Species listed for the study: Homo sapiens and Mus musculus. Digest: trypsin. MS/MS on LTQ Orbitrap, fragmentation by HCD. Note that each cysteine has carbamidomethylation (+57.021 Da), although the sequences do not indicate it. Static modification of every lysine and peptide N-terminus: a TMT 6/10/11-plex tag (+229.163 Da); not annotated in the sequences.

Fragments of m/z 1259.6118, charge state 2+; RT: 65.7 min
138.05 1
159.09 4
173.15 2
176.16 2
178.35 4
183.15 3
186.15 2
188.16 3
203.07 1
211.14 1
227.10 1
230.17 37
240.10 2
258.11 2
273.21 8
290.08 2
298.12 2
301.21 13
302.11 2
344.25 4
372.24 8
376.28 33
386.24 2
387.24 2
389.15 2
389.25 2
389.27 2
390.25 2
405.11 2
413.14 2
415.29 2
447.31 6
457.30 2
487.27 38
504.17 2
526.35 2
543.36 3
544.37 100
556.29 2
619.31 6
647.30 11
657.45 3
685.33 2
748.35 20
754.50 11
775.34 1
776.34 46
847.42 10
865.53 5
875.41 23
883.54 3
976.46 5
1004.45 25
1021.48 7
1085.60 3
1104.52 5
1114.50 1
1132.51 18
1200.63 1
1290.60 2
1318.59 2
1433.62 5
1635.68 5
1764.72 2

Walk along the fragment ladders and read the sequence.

In neutral form, the 2+ precursor at m/z 1259.6118 has a mass of 2517.209 Da.

y series, C-terminal residue first, counted from water plus a proton (19.018):
y1 376.28: +357.26 = K(+229.16)
y2 447.31: +71.03 = A
y3 544.37: +97.06 = P
y4 657.45: +113.08 = L/I
y5 754.50: +97.05 = P
y6 883.54: +129.04 = E
y8 1085.60: +202.06 = a gap, perhaps A + M, or D + S
y9 1200.63: +115.03 = D
Taking the last y ion from MH+ leaves 1317.59 = an unassigned stretch

The b ions, taken from the N-terminus, build up from a proton (1.007):
b1 301.21: +300.20 = A with the terminal +229.16
b2 372.24: +71.03 = A
b3 487.27: +115.03 = D
b4 647.30: +160.03 = C(+57.02)
b5 776.34: +129.04 = E
b6 875.41: +99.07 = V
b7 1004.45: +129.04 = E
b8 1132.51: +128.06 = Q
b9 1318.59: +186.08 = W
b10 1433.62: +115.03 = D
b12 1635.68: +202.06 = a gap, perhaps A + M, or D + S
b13 1764.72: +129.04 = E

Putting the steps together: AADCEVEQWD[gap 202.06]EPLPAK. This is not a full sequence. I and L are not distinguished.

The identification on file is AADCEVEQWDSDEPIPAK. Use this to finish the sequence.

SD accounts for the 202.06 gap (calc. 202.059).
The peptide's calculated mass is 2517.210 Da.

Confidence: confident
Labelled peaks: 544.37 is y3+, 776.34 is b5+, 487.27 is b3+, 230.17 is whole tag, 376.28 is y1+, 1004.45 is b7+, 875.41 is b6+, 748.35 is a5+, 1132.51 is b8+, 301.21 is b1+, 647.30 is b4+, 754.50 is y5+, 847.42 is a6+, 372.24 is b2+, 273.21 is a1+, 447.31 is y2+, 619.31 is a4+, 976.46 is a7+, 1433.62 is b10+, 865.53 is y6-H2O+, 1104.52 is a8+, 1635.68 is b12+, 159.09 is immonium W, 344.25 is a2+, 183.15 is internal-PI-CO, 657.45 is y4+, 883.54 is y6+, 1085.60 is y8+, 1764.72 is b13+, 1318.59 is b9+, 504.17 is internal-DCEV, 1290.60 is a9+, 526.35 is y3-H2O+, 389.15 is internal-CEV, 290.08 is internal-CE, 258.11 is internal-EQ, 240.10 is internal-EQ-H2O, 302.11 is internal-WD, 405.11 is internal-DCE, 227.10 is internal-EP, 1114.50 is b8-H2O+, 1200.63 is y9+, 203.07 is internal-DS, 211.14 is internal-PI